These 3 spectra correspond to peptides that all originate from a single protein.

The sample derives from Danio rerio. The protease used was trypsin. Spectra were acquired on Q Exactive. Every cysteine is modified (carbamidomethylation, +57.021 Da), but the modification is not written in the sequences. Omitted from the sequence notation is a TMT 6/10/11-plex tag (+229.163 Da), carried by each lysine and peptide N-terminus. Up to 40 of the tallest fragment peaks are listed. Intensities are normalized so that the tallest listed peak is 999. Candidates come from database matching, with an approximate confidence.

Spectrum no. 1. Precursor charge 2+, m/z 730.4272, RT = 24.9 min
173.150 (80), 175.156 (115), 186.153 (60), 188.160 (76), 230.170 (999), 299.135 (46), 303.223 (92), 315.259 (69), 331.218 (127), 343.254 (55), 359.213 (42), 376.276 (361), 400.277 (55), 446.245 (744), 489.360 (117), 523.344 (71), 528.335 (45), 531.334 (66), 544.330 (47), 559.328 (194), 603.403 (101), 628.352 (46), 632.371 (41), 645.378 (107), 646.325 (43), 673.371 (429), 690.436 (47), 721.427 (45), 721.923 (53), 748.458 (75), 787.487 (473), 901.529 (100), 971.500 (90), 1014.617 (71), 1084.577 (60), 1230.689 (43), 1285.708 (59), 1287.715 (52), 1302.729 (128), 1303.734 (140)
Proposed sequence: TDLNPSNLK, probability 99%
Matched peaks:
ion	m/z
y1 +K	376.28
y2 +L	489.36
y3 +N	603.40
y4 +S	690.44
y5 +P	787.49
y6 +N	901.53
y7 +L	1014.62
b1 +T	331.22
b2 +D	446.25
b3 +L	559.33
b4 +N	673.37
b7 +PSN	971.50
b8 +L	1084.58
a1	303.22
a3	531.33
a4	645.38
prec-H2O++	721.43
prec-NH3++	721.92
NPS internal	299.14
cleaved tag	230.17

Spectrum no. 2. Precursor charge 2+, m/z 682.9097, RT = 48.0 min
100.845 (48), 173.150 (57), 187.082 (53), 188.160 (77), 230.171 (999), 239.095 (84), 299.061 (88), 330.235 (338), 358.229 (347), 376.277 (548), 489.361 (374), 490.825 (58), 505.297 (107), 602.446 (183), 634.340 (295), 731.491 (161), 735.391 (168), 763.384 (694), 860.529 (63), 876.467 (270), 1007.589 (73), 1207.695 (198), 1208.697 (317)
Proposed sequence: QFEEILK, probability 99%
Matched peaks:
ion	m/z
y1 +K	376.28
y2 +L	489.36
y3 +I	602.45
y4 +E	731.49
y5 +E	860.53
y6 +F	1007.59
b1 +Q	358.23
b2 +F	505.30
b3 +E	634.34
b4 +E	763.38
b5 +I	876.47
a1	330.24
a4	735.39
cleaved tag	230.17

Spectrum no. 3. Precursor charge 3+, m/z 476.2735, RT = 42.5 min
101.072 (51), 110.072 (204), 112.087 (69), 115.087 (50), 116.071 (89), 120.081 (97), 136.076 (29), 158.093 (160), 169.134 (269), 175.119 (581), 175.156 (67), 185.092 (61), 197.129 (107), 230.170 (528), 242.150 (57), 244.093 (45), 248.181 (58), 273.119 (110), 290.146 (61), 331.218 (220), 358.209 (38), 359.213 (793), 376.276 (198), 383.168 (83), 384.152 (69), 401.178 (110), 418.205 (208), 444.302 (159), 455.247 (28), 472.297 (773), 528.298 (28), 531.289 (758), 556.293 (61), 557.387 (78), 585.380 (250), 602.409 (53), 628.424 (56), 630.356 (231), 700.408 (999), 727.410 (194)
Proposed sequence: ELLDPVIQDR, probability 99%
Matched peaks:
ion	m/z
y1 +R	175.12
y2 +D	290.15
y3 +Q	418.21
y4 +I	531.29
y5 +V	630.36
y6 +P	727.41
b1 +E	359.21
b2 +L	472.30
b3 +L	585.38
b4 +D	700.41
y1-NH3	158.09
y2-NH3	273.12
y3-NH3	401.18
a1	331.22
a2	444.30
a3	557.39
PV-CO internal	169.13
PV internal	197.13
IQ internal	242.15
QD internal	244.09
immonium Q	101.07
immonium R-NH3	112.09
cleaved tag	230.17

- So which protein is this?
  creatine kinase (ckba, A0A8M6Z2B4).

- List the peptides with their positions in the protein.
  ELLDPVIQDR (88-97), TDLNPSNLK (109-117), QFEEILK (308-314).

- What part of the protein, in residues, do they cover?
  26 of 382 residues covered (7%).